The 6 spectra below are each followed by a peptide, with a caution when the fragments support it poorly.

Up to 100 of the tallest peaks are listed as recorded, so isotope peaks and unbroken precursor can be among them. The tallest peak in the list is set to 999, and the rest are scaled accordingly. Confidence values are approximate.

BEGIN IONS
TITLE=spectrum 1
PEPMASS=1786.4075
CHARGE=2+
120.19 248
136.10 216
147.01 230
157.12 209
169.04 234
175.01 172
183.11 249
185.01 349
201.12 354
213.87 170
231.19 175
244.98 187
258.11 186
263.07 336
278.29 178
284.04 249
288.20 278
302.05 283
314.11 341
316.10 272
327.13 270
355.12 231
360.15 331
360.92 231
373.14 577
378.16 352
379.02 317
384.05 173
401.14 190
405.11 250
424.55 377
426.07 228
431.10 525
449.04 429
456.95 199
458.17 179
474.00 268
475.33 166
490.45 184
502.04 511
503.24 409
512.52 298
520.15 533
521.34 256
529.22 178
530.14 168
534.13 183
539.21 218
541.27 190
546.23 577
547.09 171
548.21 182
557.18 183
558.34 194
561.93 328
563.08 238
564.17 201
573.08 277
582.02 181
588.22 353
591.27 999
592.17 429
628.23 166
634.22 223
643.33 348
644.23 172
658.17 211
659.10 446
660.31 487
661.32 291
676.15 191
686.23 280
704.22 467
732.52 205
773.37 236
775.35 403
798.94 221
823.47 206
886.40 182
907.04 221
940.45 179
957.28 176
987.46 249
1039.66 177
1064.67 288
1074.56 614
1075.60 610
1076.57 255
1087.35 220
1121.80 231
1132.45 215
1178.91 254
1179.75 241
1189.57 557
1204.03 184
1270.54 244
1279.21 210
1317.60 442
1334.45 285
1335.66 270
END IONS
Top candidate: LAKAAFDDAIAELDTLSEESYKDSTLIMQLLR picked at isotope +1 (98%)
Backbone bonds with an ion: 11 of 31
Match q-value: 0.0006
Protein match: 14-3-3 protein epsilon (Ywhae, P62260)
Order taken from the database: L1-A2, K3-Y21, T25-L26
Fragment assignments:
- y1 +R, 175.01
- y2 +L, 288.20
- y3 +L, 401.14
- y4 +Q, 529.22
- y5 +M, 660.31
- y6 +I, 773.37
- y8 +TL, 987.46
- y9 +S, 1074.56
- y10 +D, 1189.57
- y11 +K, 1317.60
- b2 +LA, 185.01
- y5-NH3, 643.33
- a2 or y1-H2O, 157.12
- b9-NH3 or y7, 886.40
- immonium Y, 136.10
- y5-NH3 iso1, 644.23

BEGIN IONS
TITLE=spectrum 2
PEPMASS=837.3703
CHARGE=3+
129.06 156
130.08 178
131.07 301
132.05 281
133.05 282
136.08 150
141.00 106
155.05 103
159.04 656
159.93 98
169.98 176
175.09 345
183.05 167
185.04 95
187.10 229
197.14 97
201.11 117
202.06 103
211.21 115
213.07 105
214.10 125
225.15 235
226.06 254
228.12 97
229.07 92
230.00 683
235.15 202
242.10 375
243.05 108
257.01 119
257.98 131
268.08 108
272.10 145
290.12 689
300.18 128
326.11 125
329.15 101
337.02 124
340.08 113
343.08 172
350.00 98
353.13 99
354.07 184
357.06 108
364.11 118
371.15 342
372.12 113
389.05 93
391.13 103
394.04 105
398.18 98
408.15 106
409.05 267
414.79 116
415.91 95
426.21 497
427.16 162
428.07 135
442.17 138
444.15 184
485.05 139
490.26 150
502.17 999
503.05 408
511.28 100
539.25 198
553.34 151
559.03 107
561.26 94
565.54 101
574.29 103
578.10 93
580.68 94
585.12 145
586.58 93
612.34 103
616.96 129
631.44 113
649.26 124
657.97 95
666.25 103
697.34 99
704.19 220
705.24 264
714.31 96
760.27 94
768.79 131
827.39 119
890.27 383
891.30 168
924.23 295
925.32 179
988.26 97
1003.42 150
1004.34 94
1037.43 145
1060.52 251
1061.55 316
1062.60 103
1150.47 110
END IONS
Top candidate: LQ(+0.98)EVPHEGPMC(+57.02)DLLWSDPDDR (30%) / LQEVPHEGPMC(+57.02)DLLWSDPDDR picked at isotope +1 (15%)
Either deamidation, or the instrument picked a heavier isotope.
Fragment assignments (top candidate):
- y1 +R, 175.09
- y2 +D, 290.12
- y4 +PD, 502.17
- y6 +SD, 704.19
- y7 +W, 890.27
- y8 +L, 1003.42
- b6, 705.24
- y2-H2O, 272.10
- b2-NH3, 226.06
- b3-H2O, 354.07
- b6++ or y6++, 353.13
- immonium W, 159.04
- y4 iso1, 503.05
- y8 iso1, 1004.34

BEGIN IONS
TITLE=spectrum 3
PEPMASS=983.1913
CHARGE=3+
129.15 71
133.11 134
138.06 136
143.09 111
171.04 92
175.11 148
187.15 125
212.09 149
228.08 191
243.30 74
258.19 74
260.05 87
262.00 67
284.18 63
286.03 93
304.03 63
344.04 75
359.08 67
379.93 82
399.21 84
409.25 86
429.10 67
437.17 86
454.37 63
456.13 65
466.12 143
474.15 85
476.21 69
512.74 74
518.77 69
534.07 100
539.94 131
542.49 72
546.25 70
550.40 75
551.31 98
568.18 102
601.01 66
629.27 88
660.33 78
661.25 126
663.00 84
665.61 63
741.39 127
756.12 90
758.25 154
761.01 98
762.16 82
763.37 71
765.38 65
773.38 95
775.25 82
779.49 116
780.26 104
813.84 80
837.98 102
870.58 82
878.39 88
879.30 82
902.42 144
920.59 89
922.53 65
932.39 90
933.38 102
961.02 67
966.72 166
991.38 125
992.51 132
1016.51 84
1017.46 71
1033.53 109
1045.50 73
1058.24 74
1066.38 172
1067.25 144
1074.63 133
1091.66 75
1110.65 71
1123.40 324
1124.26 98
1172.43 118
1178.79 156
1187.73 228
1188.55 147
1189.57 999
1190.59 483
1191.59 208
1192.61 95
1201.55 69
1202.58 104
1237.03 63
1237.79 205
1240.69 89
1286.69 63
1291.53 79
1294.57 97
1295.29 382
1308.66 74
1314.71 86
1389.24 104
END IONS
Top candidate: VAGMDVELTVEERNLLSVAYKN(+0.98)VIGAR (75%)
Fragment assignments:
- y1 +R, 175.11
- y5++, 258.19
- y7++ +KN(+0.98), 379.93
- y9 +AY, 992.51
- y10 +V, 1091.66
- y10++, 546.25
- y15++, 837.98
- y16++ +E, 902.42
- y18++ +VE, 1016.51
- y20++ +LT, 1123.40
- y22++ +VE, 1237.79
- y23++ +D, 1295.29
- y25++ +GM, 1389.24
- b2 +VA, 171.04
- b3 +G, 228.08
- b4 +M, 359.08
- b5 +D, 474.15
- y4-NH3, 399.21
- y7-NH3, 741.39
- y19-H2O++, 1058.24
- b5-H2O, 456.13
- a2, 143.09

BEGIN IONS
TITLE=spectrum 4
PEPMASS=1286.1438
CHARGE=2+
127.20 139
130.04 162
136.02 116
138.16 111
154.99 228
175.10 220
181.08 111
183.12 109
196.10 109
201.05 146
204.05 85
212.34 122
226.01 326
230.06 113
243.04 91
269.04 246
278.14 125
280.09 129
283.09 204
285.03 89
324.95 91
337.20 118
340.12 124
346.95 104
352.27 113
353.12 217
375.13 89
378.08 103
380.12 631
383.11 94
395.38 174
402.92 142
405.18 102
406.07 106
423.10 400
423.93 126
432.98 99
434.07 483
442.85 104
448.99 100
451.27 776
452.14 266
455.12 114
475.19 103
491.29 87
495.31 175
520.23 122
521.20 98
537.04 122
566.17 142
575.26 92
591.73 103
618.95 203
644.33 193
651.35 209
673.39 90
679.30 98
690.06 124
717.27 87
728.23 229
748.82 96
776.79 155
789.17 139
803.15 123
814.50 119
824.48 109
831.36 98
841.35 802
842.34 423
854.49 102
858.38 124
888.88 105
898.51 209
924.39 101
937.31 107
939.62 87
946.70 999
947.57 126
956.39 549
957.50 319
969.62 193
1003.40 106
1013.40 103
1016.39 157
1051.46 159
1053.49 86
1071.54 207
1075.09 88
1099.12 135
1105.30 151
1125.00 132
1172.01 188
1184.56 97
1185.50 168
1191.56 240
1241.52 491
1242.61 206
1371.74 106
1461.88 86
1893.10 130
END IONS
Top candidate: DLPGPQAPPASGLQ(+0.98)GLDDIGYIGYR (90%)
Precursor mass error: +3.0 ppm
Backbone bonds with an ion: 11 of 24
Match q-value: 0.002
Protein match: Rho GTPase activating protein 23 (Arhgap23, F1M2D4)
Order taken from the database: D1-L2, P3-G4, P5-A7, P9-A10, S11-Q14, L16-D17, G20-Y24
Fragment assignments:
- y1 +R, 175.10
- y6, 728.23
- y7 +I, 841.35
- y8 +D, 956.39
- y10 +LD, 1184.56
- y11 +G, 1241.52
- y15++, 814.50
- y17++ +PA, 898.51
- y18++ +P, 946.70
- y23++, 1172.01
- b4, 383.11
- b7 +PQA, 679.30
- y3-NH3, 378.08
- b11-H2O, 1013.40
- a2, 201.05
- a7, 651.35
- a11, 1003.40
- immonium Y, 136.02
- y7 iso1, 842.34
- y8 iso1, 957.50
- y11 iso1, 1242.61

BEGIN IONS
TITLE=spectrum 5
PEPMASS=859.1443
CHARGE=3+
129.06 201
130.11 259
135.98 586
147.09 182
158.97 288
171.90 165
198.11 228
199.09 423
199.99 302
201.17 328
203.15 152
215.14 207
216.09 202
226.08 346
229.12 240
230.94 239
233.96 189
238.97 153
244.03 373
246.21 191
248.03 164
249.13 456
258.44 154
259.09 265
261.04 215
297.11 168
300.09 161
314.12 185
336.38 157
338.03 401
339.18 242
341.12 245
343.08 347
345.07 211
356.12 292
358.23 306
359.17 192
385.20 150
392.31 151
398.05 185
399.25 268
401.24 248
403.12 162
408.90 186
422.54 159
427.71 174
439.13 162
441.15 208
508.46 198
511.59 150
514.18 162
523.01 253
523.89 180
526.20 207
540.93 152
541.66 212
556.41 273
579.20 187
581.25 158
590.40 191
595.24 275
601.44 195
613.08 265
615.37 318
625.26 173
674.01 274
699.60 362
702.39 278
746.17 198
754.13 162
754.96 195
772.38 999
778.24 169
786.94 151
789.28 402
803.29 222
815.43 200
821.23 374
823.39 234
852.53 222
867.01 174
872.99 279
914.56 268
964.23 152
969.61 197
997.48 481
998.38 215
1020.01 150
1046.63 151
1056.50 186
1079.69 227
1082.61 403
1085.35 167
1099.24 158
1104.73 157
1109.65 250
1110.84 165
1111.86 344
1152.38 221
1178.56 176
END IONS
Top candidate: EERPLFPQILSSIELLQHSLPK picked at isotope +1 (35%) / EERPLFPQILSSIELLQ(+0.98)HSLPK (30%) / EERPLFPQ(+0.98)ILSSIELLQHSLPK (20%)
Protein match: RAF proto-oncogene serine/threonine-protein kinase (Raf1, P11345)
Fragment assignments (top candidate):
- y1 +K, 147.09
- y2 +P, 244.03
- y5 +HSL, 581.25
- y14++, 789.28
- b2 +EE, 259.09
- b5 +RPL, 625.26
- b6 +F, 772.38
- b12++, 699.60
- b19++, 1109.65
- y1-H2O, 129.06
- y2-H2O, 226.08
- y1-NH3 or b2++, 130.11
- b8 or b17++, 997.48

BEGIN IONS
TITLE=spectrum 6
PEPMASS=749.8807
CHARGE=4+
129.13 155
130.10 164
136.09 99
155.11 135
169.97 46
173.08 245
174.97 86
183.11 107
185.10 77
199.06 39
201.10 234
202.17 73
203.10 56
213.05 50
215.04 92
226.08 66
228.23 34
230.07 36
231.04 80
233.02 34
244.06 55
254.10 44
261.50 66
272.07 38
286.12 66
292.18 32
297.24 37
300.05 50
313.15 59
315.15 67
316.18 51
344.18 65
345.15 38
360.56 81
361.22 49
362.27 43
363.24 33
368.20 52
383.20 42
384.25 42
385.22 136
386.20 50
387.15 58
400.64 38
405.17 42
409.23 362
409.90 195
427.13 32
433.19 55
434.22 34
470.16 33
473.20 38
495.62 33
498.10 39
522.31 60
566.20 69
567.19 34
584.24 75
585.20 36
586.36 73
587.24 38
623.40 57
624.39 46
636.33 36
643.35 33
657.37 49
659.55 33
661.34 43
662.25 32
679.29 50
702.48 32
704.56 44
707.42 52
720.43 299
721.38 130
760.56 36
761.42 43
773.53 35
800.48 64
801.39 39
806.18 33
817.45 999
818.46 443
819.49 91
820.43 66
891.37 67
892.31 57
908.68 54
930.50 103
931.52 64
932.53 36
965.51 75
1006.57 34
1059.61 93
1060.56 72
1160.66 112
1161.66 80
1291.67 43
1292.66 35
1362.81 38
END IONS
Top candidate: EAAEN(+0.98)SLVAYKAASDIAMTELPPTHPIR (50%) / EAAENSLVAYKAASDIAMTELPPTHPIR picked at isotope +1 (20%)
Either deamidation, or the instrument picked a heavier isotope.
Fragment assignments (top candidate):
- y1 +R, 174.97
- y3 +PI, 385.22
- y4 +H, 522.31
- y5 +T, 623.40
- y6 +P, 720.43
- y6++, 360.56
- y7 +P, 817.45
- y7++, 409.23
- y8 +L, 930.50
- y9 +E, 1059.61
- y10 +T, 1160.66
- y11 +M, 1291.67
- y12 +A, 1362.81
- b2 +EA, 201.10
- b3 +A, 272.07
- y3-NH3, 368.20
- y7-NH3, 800.48
- b2-H2O, 183.11
- b3-H2O, 254.10
- a2, 173.08
- immonium Y, 136.09
- y3 iso1, 386.20
- y6 iso1, 721.38
- y7-NH3 iso1, 801.39
- y7 iso1, 818.46
- y8 iso1, 931.52
- y9 iso1, 1060.56
- y10 iso1, 1161.66
- y11 iso1, 1292.66

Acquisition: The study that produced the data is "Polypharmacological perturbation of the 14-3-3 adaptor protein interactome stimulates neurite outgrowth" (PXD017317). This sample is of Rattus norvegicus origin. The proteins were cleaved with trypsin. Instrument of acquisition: Orbitrap Fusion. Fragment m/z values are accurate only to about 0.5.